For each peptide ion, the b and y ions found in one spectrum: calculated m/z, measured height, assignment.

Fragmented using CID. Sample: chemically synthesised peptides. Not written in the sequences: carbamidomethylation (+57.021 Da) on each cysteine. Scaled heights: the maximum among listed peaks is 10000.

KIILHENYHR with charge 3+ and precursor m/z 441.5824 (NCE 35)
(175.119 900) <y1>
(242.186 200) <b2>
(295.146 1000) <y4^2+>
(303.210 600) <b5^2+>
(312.178 500) <y2>
(355.270 200) <b3>
(359.667 2200) <y5^2+>
(367.732 800) <b6^2+>
(424.753 1400) <b7^2+>
(428.196 2700) <y6^2+>
(468.354 400) <b4>
(475.241 800) <y3>
(484.738 2400) <y7^2+>
(506.285 400) <b8^2+>
(541.281 10000) <y8^2+>
(574.814 800) <b9^2+>
(589.284 2900) <y4>
(597.823 7900) <y9^2+>
(605.413 900) <b5>
(718.327 1300) <y5>
(855.386 300) <y6>
(968.470 100) <y7>

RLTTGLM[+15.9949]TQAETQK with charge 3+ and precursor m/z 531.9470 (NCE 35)
(371.240 286) <b3>
(376.219 2285) <y3>
(395.218 5430) <b7^2+>
(403.206 2285) <y7^2+>
(445.742 1714) <b8^2+>
(472.288 286) <b4>
(476.724 1714) <y8^2+>
(505.262 10000) <y4>
(509.771 5142) <b9^2+>
(529.309 571) <b5>
(545.290 2571) <b10^2+>
(576.299 5713) <y5>
(609.811 2285) <b11^2+>
(642.393 3999) <b6>
(660.335 857) <b12^2+>
(704.357 1428) <y6>
(724.364 2000) <b13^2+>
(789.429 2000) <b7>
(805.405 3713) <y7>

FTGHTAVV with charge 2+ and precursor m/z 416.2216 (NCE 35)
(118.086 200) <y1>
(217.155 900) <y2>
(249.123 600) <b2>
(272.629 100) <b5^2+>
(308.148 100) <b6^2+>
(357.682 3501) <b7^2+>
(389.239 200) <y4>
(443.204 300) <b4>
(544.251 200) <b5>
(583.320 1600) <y6>
(615.289 1600) <b6>
(684.367 300) <y7>
(714.357 10000) <b7>

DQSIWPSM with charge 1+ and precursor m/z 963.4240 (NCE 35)
(334.143 600) <y3>
(444.209 700) <b4>
(520.222 4600) <y4>
(630.288 10000) <b5>
(633.307 200) <y5>
(720.339 400) <y6>
(727.341 2700) <b6>
(814.373 1600) <b7>

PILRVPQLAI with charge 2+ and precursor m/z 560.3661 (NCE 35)
(203.139 200) <y2>
(211.144 200) <b2>
(316.223 100) <y3>
(402.758 1400) <b7^2+>
(459.300 4600) <b8^2+>
(480.329 1300) <b4>
(494.819 10000) <b9^2+>
(541.334 1100) <y5>
(579.398 1400) <b5>
(640.403 300) <y6>
(796.504 200) <y7>
(804.509 900) <b7>
(909.588 800) <y8>
(917.593 900) <b8>
(988.630 400) <b9>

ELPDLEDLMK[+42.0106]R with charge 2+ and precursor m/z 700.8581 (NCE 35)
(345.224 500) <y2>
(455.214 300) <b4>
(476.265 700) <y3>
(568.298 200) <b5>
(579.795 10000) <y9^2+>
(589.349 500) <y4>
(704.376 100) <y5>
(833.419 1100) <y6>
(925.451 200) <b8>
(946.503 200) <y7>
(1056.492 200) <b9>
(1061.530 100) <y8>
(1158.582 800) <y9>
(1226.597 200) <b10>

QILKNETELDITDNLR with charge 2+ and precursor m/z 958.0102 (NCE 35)
(402.246 5264) <y3>
(517.273 1053) <y4>
(618.321 3684) <y5>
(726.414 526) <b6>
(731.405 10000) <y6>
(780.897 3157) <y13^2+>
(837.439 5791) <y14^2+>
(846.432 4211) <y7>
(893.981 1053) <y15^2+>
(1088.558 2106) <y9>
(1184.616 1578) <b10>
(1189.606 4736) <y10>
(1318.649 2632) <y11>
(1432.691 6841) <y12>
(1513.774 1053) <b13>
(1560.786 1053) <y13>

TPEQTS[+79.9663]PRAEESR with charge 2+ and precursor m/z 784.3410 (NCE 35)
(262.151 2600) <y2>
(328.150 100) <b3>
(391.194 1000) <y3>
(422.717 1700) <y7^2+>
(456.209 400) <b4>
(506.216 200) <y8^2+>
(520.236 1300) <y4>
(524.727 200) <b9^2+>
(557.257 400) <b5>
(589.248 200) <b10^2+>
(591.273 1600) <y5>
(620.770 2600) <y10^2+>
(653.769 200) <b11^2+>
(685.291 10000) <y11^2+>
(697.285 500) <b12^2+>
(724.255 400) <b6>
(733.817 1000) <y12^2+>
(844.427 9399) <y7>
(977.409 800) <b8>
(1011.426 900) <y8>
(1048.446 400) <b9>
(1112.473 1200) <y9>
(1177.489 800) <b10>
(1240.532 800) <y10>
(1306.531 1200) <b11>
(1393.563 200) <b12>

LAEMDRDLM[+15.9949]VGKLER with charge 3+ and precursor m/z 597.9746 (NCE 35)
(175.119 364) <y1>
(185.128 545) <b2>
(301.685 364) <y5^2+>
(304.162 545) <y2>
(314.171 364) <b3>
(351.219 728) <y6^2+>
(417.246 1273) <y3>
(424.737 364) <y7^2+>
(445.212 364) <b4>
(472.729 364) <b8^2+>
(481.279 3635) <y8^2+>
(538.792 728) <y9^2+>
(545.341 1455) <y4>
(546.247 1091) <b9^2+>
(560.238 2363) <b5>
(602.362 545) <y5>
(616.843 1818) <y10^2+>
(674.356 1818) <y11^2+>
(688.339 182) <b12^2+>
(701.430 2181) <y6>
(716.340 182) <b6>
(739.876 3455) <y12^2+>
(744.881 545) <b13^2+>
(804.398 10000) <y13^2+>
(809.402 1273) <b14^2+>
(831.367 3091) <b7>
(839.916 4546) <y14^2+>
(848.466 364) <y7>
(944.451 545) <b8>
(961.550 364) <y8>
(1091.486 364) <b9>
(1190.554 364) <b10>

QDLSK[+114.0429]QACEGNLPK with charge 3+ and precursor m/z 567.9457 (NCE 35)
(244.093 4900) <b2>
(329.182 200) <y6^2+>
(343.677 1300) <b5^2+>
(357.177 1700) <b3>
(407.706 300) <b6^2+>
(409.197 5498) <y7^2+>
(443.225 3301) <b7^2+>
(444.716 3899) <y8^2+>
(471.293 800) <y4>
(508.745 2600) <y9^2+>
(528.314 6699) <y5>
(587.761 400) <b9^2+>
(616.272 500) <b10^2+>
(629.814 3899) <y10^2+>
(657.357 8701) <y6>
(673.294 7500) <b11^2+>
(686.347 1100) <b5>
(729.836 4399) <b12^2+>
(778.362 500) <b13^2+>
(787.386 900) <y13^2+>
(814.405 400) <b6>
(817.387 10000) <y7>
(885.442 500) <b7>
(888.424 4600) <y8>
(1016.483 600) <y9>

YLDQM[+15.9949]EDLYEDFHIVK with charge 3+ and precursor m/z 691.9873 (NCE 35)
(246.181 100) <y2>
(248.666 1400) <y4^2+>
(277.155 600) <b2>
(392.182 200) <b3>
(496.324 400) <y4>
(520.240 100) <b4>
(525.766 200) <y8^2+>
(582.308 400) <y9^2+>
(639.822 100) <y10^2+>
(643.393 200) <y5>
(704.343 100) <y11^2+>
(758.420 400) <y6>
(777.861 600) <y12^2+>
(841.890 800) <y13^2+>
(858.348 300) <b13^2+>
(887.462 600) <y7>
(899.404 10000) <y14^2+>
(911.345 500) <b7>
(914.890 400) <b14^2+>
(955.946 1000) <y15^2+>
(964.425 400) <b15^2+>
(1024.429 400) <b8>
(1050.526 400) <y8>

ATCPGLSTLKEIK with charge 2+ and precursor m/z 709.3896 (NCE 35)
(260.197 1100) <y2>
(333.123 400) <b3>
(389.239 300) <y3>
(494.806 200) <y9^2+>
(515.273 100) <b10^2+>
(517.334 600) <y4>
(543.332 2500) <y10^2+>
(579.795 300) <b11^2+>
(600.281 500) <b6>
(623.347 8398) <y11^2+>
(630.419 500) <y5>
(636.337 200) <b12^2+>
(673.871 900) <y12^2+>
(687.313 1500) <b7>
(731.466 700) <y6>
(818.498 2700) <y7>
(901.445 200) <b9>
(931.582 500) <y8>
(988.604 700) <y9>
(1029.540 100) <b10>
(1085.656 10000) <y10>
(1158.582 2100) <b11>
(1245.687 600) <y11>
(1271.666 1000) <b12>

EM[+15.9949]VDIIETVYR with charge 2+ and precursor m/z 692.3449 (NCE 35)
(277.085 400) <b2>
(338.182 2900) <y2>
(376.154 300) <b3>
(437.251 1700) <y3>
(447.258 200) <y7^2+>
(491.181 300) <b4>
(504.772 200) <y8^2+>
(538.298 4299) <y4>
(554.306 200) <y9^2+>
(604.265 1200) <b5>
(627.824 300) <y10^2+>
(667.341 8301) <y5>
(717.349 600) <b6>
(780.425 10000) <y6>
(846.391 400) <b7>
(893.509 1600) <y7>
(947.439 200) <b8>
(1008.536 2400) <y8>
(1046.507 300) <b9>
(1107.604 1600) <y9>
(1209.571 100) <b10>

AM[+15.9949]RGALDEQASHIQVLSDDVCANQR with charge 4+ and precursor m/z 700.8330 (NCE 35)
(303.178 400) <y2>
(324.648 1200) <y5^2+>
(374.182 600) <y6^2+>
(417.220 2200) <y3>
(431.695 1000) <y7^2+>
(432.202 400) <b4>
(488.258 3401) <y4>
(489.209 1100) <y8^2+>
(494.729 100) <b9^2+>
(508.912 700) <b14^3+>
(530.248 600) <b10^2+>
(532.725 500) <y9^2+>
(541.935 1200) <b15^3+>
(573.764 100) <b11^2+>
(579.630 1200) <b16^3+>
(581.281 300) <y15^3+>
(589.267 400) <y10^2+>
(608.640 2000) <b17^3+>
(616.324 100) <b6>
(638.801 200) <y11^2+>
(642.294 300) <b12^2+>
(647.646 300) <y17^3+>
(648.288 10000) <y5>
(685.325 2300) <b19^3+>
(690.660 300) <y18^3+>
(718.348 2200) <b20^3+>
(731.350 200) <b7>
(747.357 1400) <y6>
(762.865 4399) <b14^2+>
(771.691 1801) <b21^3+>
(790.377 200) <y21^3+>
(809.384 100) <y22^3+>
(812.399 9902) <b15^2+>
(827.902 200) <y14^2+>
(833.385 400) <b23^3+>
(860.393 200) <b8>
(861.417 400) <y23^3+>
(862.384 1000) <y7>
(868.941 8198) <b16^2+>
(871.418 300) <y15^2+>
(876.071 1899) <b24^3+>
(912.457 1500) <b17^2+>
(969.971 1200) <b18^2+>
(970.966 600) <y17^2+>
(977.411 600) <y8>
(1027.484 9199) <b19^2+>
(1064.443 1000) <y9>
(1077.018 4099) <b20^2+>